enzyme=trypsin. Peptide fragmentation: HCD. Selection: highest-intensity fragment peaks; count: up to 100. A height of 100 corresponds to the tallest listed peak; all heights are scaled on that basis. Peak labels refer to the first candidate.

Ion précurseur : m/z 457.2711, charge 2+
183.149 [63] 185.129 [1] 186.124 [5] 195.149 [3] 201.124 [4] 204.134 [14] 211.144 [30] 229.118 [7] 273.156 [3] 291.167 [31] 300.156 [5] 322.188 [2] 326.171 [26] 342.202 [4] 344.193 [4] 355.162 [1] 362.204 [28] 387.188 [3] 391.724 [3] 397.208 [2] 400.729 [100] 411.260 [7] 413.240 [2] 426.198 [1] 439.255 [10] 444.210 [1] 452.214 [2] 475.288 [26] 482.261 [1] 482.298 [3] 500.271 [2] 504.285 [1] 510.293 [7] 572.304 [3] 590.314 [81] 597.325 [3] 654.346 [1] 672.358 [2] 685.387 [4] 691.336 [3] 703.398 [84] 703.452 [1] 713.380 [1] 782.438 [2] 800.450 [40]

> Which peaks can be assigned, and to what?
- y2 +GK, 204.134
- y3 +S, 291.167
- y4 +A, 362.204
- y5 +I, 475.288
- y6 +D, 590.314
- y7 +L, 703.398
- y8 +P, 800.450
- y8++, 400.729
- b2 +LP, 211.144
- b4 +LD, 439.255
- y2-H2O, 186.124
- y3-H2O, 273.156
- y4-H2O, 344.193
- y6-H2O, 572.304
- y7-H2O, 685.387
- y8-H2O, 782.438
- y8-H2O++, 391.724
- a2, 183.149
- a4, 411.260
- IA internal, 185.129
- LD-CO internal, 201.124
- LD internal, 229.118
- DIA internal, 300.156
- PLD internal, 326.171
- LDI internal, 342.202
- DIAS internal, 387.188
- LDIA internal, 413.240
- PLDIA internal, 510.293
- PLDIAS internal, 597.325

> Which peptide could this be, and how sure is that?
LPLDIASGK - 99%

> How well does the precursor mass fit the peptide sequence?
The expected m/z is 457.2713, making the error -0.4 ppm.